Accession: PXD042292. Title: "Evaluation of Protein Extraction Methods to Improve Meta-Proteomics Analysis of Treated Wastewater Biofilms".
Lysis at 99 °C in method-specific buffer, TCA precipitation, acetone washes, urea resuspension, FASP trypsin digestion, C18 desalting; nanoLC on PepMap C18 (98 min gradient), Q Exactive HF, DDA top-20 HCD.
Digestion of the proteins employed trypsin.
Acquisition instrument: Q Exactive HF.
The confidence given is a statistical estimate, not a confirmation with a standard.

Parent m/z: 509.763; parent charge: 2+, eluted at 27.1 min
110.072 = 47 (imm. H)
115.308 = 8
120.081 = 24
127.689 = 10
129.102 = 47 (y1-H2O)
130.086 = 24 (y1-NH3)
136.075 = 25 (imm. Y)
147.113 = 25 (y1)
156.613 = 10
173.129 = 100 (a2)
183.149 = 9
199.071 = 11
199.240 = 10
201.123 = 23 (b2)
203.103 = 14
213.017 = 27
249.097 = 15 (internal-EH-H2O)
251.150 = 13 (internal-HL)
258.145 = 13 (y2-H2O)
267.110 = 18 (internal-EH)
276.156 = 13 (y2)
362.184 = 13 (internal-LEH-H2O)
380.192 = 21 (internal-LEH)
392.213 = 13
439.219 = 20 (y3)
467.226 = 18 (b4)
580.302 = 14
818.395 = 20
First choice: SLEHLYEK 0.99
Modifications: none | Elemental formula: C46H71N11O15 | Share of listed intensity explained: 72% | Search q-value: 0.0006 | Protein match: Putative ribosomal subunit interface protein (L292_2427, S7WTP2) | Order not fixed by the main ion series: S1-L2, E3-H4